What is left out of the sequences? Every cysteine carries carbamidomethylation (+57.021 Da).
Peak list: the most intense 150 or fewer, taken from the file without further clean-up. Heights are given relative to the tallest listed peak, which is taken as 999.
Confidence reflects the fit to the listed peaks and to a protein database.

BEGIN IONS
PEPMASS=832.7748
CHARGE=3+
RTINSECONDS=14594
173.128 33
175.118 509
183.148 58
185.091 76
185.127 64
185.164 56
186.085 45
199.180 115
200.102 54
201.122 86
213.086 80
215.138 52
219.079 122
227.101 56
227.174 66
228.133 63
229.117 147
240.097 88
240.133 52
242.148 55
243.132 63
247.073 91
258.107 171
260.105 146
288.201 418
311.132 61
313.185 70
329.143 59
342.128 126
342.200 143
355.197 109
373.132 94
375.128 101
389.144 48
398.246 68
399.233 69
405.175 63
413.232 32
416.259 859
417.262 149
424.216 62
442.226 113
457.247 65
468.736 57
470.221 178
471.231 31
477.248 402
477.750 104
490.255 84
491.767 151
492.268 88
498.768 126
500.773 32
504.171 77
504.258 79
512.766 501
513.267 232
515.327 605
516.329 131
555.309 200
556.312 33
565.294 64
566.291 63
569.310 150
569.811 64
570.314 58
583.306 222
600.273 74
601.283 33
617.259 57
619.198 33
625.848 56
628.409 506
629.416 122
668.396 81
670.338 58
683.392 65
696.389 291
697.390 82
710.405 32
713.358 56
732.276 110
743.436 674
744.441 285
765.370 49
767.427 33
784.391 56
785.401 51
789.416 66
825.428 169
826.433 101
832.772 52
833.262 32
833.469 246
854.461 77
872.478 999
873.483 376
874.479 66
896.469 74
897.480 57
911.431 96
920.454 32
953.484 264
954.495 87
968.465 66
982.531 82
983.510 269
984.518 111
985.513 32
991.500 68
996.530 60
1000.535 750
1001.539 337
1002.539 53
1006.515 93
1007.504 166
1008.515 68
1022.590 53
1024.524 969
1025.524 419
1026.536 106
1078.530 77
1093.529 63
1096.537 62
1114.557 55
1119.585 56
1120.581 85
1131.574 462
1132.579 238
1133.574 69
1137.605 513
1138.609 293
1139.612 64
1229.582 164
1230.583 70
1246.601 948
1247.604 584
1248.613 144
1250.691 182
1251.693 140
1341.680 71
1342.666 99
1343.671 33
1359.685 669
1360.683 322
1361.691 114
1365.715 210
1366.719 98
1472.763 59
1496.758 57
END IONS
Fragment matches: y1 175.118, y2 288.201, y3 416.259, y4 515.327, y5 628.409, y6 743.436, y7 872.478, y8 1000.535, y8++ 500.773, y9 1131.574, y10 1246.601, y11 1359.685, y12 1472.763, b2 213.086, b3 342.128, b4 470.221, b5 583.306, b6 696.389, b7 825.428, b8 953.484, b8++ 477.248, b9 1024.524, b9++ 512.766, b10 1137.605, b10++ 569.310, b11 1250.691, b11++ 625.848, b12 1365.715, b13 1496.758, y3-H2O 398.246, y3-NH3 399.233, y7-H2O 854.461, y8-H2O 982.531, y8-NH3 983.510, y8-H2O++ 491.767, y9-NH3 1114.557, y10-NH3 1229.582, y11-H2O 1341.680, y11-NH3 1342.666, b4-NH3++ 227.101, b5-H2O 565.294, b8-NH3++ 468.736, b9-H2O 1006.515, b9-NH3 1007.504, b10-NH3 1120.581, b19-NH3++ 1096.537, a2 185.091, a4 442.226, a5 555.309, a6 668.396, a9 996.530, p+++ 832.772, internal AI 185.127, internal IL-CO 199.180, internal QA 200.102, internal ID-CO 201.122, internal LE-CO 215.138, internal DM-CO 219.079, internal IL 227.174, internal VQ 228.133, internal ID 229.117, internal EQ-H2O 240.097, internal QL 242.148, internal LE 243.132, internal DM 247.073, internal EQ 258.107, internal MQ 260.105, internal EQA-H2O 311.132, internal QAI 313.185, internal EQA 329.143, internal IID 342.200, internal PEK 355.197, internal QED 373.132, internal DMQ 375.128, internal MQE 389.144, internal DMQE 504.171, internal PEKILE 710.405, y3 isotope 417.262, b8++ isotope 477.750, y8-H2O++ isotope 492.268, b9++ isotope 513.267, y4 isotope 516.329, a5 isotope 556.312, b10++ isotope 569.811, b10++ 2nd isotope 570.314, y5 isotope 629.416, b6 isotope 697.390, y6 isotope 744.441, b7 isotope 826.433, y7 isotope 873.483, y7 2nd isotope 874.479, b8 isotope 954.495, y8-NH3 isotope 984.518, y8-NH3 2nd isotope 985.513, y8 isotope 1001.539, y8 2nd isotope 1002.539, b9-NH3 isotope 1008.515, b9 isotope 1025.524, b9 2nd isotope 1026.536, y9 isotope 1132.579, y9 2nd isotope 1133.574, b10 isotope 1138.609, b10 2nd isotope 1139.612, y10-NH3 isotope 1230.583, y10 isotope 1247.604, y10 2nd isotope 1248.613, b11 isotope 1251.693, y11-NH3 isotope 1343.671, y11 isotope 1360.683, y11 2nd isotope 1361.691, b12 isotope 1366.719
Candidate sequences:
1. DPEKILEQAIIDMQEDLVQLR [99%]
Formula: C108H182N28O37S
Precursor mass error: +3.4 ppm
Explained intensity: 90%
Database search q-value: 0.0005
Measured neutral mass: 2495.303 Da
Order taken from the database: D1-P2

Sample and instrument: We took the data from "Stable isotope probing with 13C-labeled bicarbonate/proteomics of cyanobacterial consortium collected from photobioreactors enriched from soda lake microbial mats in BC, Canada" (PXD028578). Species sampled: Phormidium sp. OSCR. The peptides result from digestion with trypsin. Instrument = Q Exactive; fragmentation = HCD.